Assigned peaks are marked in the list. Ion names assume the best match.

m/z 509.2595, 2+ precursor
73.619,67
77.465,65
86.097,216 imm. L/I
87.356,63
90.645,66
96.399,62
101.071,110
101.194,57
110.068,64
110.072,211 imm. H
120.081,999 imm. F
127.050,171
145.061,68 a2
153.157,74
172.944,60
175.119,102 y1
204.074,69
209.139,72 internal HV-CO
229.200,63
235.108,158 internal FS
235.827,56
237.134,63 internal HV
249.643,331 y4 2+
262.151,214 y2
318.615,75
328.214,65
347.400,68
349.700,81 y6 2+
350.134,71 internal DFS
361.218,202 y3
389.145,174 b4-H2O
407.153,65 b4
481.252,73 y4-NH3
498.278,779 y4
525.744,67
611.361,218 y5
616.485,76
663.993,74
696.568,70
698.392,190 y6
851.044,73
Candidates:
  GDFSIHVSR: almost certain
Modified residues: none
Intensity explained: 73%
Bond coverage: 6 of 8
Protein's organism: Sparus aurata
Order not shown by the fragments: G1-F3

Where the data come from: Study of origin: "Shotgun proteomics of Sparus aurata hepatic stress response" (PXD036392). The biological source of the sample is Sparus aurata. Recorded for this sample: material: liver; trial: net handling; time: 45 days. Peptides were produced with trypsin as the protease. Acquired on Q Exactive.